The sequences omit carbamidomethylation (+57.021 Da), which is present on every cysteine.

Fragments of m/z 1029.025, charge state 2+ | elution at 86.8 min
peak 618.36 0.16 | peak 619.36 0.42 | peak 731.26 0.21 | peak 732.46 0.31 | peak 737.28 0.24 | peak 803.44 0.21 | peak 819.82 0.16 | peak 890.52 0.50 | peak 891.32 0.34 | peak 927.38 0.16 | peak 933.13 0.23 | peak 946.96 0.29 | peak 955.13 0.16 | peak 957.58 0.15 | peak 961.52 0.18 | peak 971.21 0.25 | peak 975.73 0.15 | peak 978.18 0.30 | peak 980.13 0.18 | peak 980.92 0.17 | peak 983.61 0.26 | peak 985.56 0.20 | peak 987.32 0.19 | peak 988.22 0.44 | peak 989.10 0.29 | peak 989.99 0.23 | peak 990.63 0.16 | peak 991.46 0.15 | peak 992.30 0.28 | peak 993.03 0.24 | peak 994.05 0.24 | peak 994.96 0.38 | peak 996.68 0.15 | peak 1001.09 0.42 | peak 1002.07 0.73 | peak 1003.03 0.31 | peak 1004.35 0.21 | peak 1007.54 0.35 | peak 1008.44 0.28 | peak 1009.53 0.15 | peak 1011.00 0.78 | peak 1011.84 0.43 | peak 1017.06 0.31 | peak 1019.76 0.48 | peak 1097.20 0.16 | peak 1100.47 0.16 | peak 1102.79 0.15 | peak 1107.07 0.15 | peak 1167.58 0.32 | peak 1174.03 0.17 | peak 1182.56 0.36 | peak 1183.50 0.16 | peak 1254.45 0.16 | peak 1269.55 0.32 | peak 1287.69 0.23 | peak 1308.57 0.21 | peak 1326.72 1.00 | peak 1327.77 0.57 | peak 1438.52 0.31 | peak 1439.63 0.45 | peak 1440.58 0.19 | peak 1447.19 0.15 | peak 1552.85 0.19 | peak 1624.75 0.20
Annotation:
  619.36 y6
  732.46 y7 +L
  803.44 y8 +A
  890.52 y9 +S
  1182.56 y11 +YE
  1269.55 y12 +S
  1326.72 y13 +G
  1439.63 y14 +L
  1552.85 y15 +I
  618.36 b5
  731.26 b6 +L
  1167.58 b10
  1254.45 b11 +S
  1624.75 b15
  891.32 y9 iso1
  1183.50 y11 iso1
  1327.77 y13 iso1
  1440.58 y14 iso1
Interpretation: YLLDILGSYESALGEQSAK (prob. 99%)
Mods: none | Elemental formula: C92H145N21O32 | Share of listed intensity explained: 34% | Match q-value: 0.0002 | Residues whose order the peaks leave open: Y1-D4, Y9-E10, G14-E15, Q16-K19

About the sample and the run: Digestion of the proteins employed trypsin. Ion dissociation was performed by CID. Fragments were measured at unit resolution, so match them within 0.5 m/z.